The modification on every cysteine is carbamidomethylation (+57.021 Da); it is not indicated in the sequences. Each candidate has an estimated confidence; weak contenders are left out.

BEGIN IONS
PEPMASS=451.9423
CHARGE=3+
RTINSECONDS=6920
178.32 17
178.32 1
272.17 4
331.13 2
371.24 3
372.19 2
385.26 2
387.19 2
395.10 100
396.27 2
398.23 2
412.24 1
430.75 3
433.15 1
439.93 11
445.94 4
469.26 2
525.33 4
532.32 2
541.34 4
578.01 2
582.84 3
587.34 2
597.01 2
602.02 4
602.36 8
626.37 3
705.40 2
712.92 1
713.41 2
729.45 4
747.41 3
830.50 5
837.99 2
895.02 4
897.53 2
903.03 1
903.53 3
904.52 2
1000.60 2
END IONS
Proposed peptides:
1. IDVILASTGLVPR, 99%
Molecular formula: C61H108N16O18 | Calculated mass: 1352.8028 Da | Bonds covered: 5 of 12 | Residues whose order the peaks leave open: I1-I4, L5-S7, G9-L10, P12-R13
Annotated peaks:
272.17,y2
371.24,y3
445.94,p-H2O+++
525.33,z5
541.34,y5
626.37,z6
729.45,c7
830.50,c8
897.53,z9
1000.60,c10

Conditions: Conditions of this sample: organism: Homo sapiens; method: Orbitrap Fusion Lumos, trypsin digest, EThcD. The proteins had been digested by trypsin. Fragment ions were generated by EThcD.